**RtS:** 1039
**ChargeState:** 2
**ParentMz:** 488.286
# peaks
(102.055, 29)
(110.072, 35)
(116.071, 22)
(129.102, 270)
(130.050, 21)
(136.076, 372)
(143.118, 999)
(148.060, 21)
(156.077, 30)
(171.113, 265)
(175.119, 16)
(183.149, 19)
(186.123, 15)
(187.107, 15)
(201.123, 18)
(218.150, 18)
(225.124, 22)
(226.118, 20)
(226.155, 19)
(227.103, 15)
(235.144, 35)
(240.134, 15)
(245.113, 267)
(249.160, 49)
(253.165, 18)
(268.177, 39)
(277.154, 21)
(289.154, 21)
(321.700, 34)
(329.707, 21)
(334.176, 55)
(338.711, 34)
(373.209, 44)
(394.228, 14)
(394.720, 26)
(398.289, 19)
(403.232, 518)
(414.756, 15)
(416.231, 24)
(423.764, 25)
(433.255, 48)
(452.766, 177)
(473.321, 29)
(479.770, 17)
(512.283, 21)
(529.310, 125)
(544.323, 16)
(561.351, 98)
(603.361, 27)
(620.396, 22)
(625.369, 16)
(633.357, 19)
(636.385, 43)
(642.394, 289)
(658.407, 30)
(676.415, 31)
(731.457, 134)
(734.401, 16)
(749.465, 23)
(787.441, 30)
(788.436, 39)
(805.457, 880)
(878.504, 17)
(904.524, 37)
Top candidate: AVYLRKPE
Estimated confidence: high, 99%
Alternatives: nothing close
Monoisotopic mass: 974.5549 Da
Intensity explained: 83%
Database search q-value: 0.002
Neutral mass: 974.557 Da
Residues the ladder does not order: none
Fragment matches: immonium E at 102.055 | y1-H2O at 130.050 | immonium Y at 136.076 | a2 at 143.118 | y1 at 148.060 | b2 at 171.113 | KP internal at 226.155 | y2-H2O at 227.103 | y2 at 245.113 | YL-CO internal at 249.160 | YL internal at 277.154 | y5^2 at 321.700 | b3 at 334.176 | y3 at 373.209 | y6-H2O^2 at 394.228 | y6-NH3^2 at 394.720 | LRK internal at 398.289 | y6^2 at 403.232 | b7^2 at 414.756 | YLR internal at 433.255 | y7^2 at 452.766 | parent-NH3^2 at 479.770 | y4-NH3 at 512.283 | y4 at 529.310 | YLRK internal at 561.351 | b5 at 603.361 | y5-NH3 at 625.369 | y5 at 642.394 | b6 at 731.457 | y6-H2O at 787.441 | y6-NH3 at 788.436 | y6 at 805.457 | y7 at 904.524

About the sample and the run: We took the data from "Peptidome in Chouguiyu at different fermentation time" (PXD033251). The sample was taken from Siniperca chuatsi. The sample: material: fermented fish (Chouguiyu); treatment: spontaneous fermentation; time: 8 days fermentation; extract: peptide extract (0.01 M HCl, ethanol deproteinised). Enzyme: none (no digestion step). Acquisition: HCD on Q Exactive HF.